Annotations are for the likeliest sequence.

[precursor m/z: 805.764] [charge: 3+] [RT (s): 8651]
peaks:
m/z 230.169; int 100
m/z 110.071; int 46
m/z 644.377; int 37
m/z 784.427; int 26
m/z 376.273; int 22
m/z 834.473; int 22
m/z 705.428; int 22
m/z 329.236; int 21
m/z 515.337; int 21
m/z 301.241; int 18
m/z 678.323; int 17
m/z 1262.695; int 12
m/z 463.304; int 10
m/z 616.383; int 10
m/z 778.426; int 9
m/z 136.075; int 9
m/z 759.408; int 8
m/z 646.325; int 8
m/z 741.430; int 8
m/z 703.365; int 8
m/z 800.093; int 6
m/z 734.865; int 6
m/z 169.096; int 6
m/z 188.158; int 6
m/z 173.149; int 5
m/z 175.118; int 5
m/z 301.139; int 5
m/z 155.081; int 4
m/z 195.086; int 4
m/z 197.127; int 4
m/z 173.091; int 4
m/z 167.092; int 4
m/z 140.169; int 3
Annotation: 376.273 [y1]; 463.304 [y2]; 705.428 [y4]; 834.473 [y5]; 1262.695 [y9]; 329.236 [b1]; 515.337 [b3]; 644.377 [b4]; 741.430 [b5]; 678.323 [b11 2+]; 734.865 [b12 2+]; 301.241 [a1]; 616.383 [a4]; 784.427 [precursor-CH4SO 3+]; 800.093 [precursor-NH3 3+]; 167.092 [int(GH-CO)]; 169.096 [int(PA)]; 195.086 [int(GH)]; 110.071 [imm. H]; 230.169 [intact tag]
Sequence: [TMT6plex]-VVSEPAM[Oxidation]GHSDLLELESK[TMT6plex]
Probability correct: 0.99
Runners-up: none found
Molecular formula: C99[13C]8H177N23[15N]2O35S; Theoretical neutral mass: 2414.2769 Da; Matched intensity: 84%; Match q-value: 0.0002; Taxon: Rattus norvegicus; Precursor neutral mass: 2414.270 Da

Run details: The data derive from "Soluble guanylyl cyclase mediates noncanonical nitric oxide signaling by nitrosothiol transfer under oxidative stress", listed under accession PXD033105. Species in the dataset: Mus musculus and Rattus norvegicus. Digestion was done with trypsin. The measurements were made on Q Exactive HF.